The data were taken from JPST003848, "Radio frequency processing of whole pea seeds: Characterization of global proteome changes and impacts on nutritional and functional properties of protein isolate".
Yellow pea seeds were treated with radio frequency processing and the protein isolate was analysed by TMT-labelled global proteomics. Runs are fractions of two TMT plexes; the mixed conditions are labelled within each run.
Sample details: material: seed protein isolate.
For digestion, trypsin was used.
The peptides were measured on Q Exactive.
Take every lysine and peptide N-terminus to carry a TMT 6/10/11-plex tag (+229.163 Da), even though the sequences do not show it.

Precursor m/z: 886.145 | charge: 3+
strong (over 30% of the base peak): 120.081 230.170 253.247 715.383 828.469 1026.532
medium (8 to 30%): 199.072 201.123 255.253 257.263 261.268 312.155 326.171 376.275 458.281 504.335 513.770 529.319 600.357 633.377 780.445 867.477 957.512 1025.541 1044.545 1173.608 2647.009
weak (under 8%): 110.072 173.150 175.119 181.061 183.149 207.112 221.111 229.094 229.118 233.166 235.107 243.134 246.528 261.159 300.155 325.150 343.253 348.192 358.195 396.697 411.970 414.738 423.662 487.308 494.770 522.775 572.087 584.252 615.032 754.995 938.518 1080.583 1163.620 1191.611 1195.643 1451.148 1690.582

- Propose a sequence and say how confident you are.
  * IDAADLESFLVDISASFEQK (prob. 0.99)

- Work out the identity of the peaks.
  {"imm. F": 120.081, "internal IS": 201.123, "internal SF-CO": 207.112, "internal DL": 229.118, "intact tag": 230.170, "internal FL-CO": 233.166, "internal SF": 235.107, "internal LE": 243.134, "internal FL": 261.159, "internal ADL": 300.155, "b(1)": 343.253, "internal SFL": 348.192, "y(1)": 376.275, "b(2)": 458.281, "y(2)-NH3": 487.308, "y(2)": 504.335, "b(3)": 529.319, "b(4)": 600.357, "y(3)": 633.377, "b(5)": 715.383, "y(4)": 780.445, "b(6)": 828.469, "y(5)": 867.477, "y(6)": 938.518, "b(7)": 957.512, "y(7)": 1025.541, "b(8)-H2O": 1026.532, "b(8)": 1044.545, "a(9)": 1163.620, "b(9)-H2O": 1173.608, "b(9)": 1191.611}

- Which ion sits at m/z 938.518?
  Assignment for m/z 938.518: y(6), i.e. the last 6 residues (ASFEQK), charge 1+.

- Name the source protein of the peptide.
  Transmembrane protein (KIW84_072066, A0A9D4VL80, Pisum sativum), residues 141 to 160.

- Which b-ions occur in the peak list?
  b1, b2, b3, b4, b5, b6, b7, b8 and b9.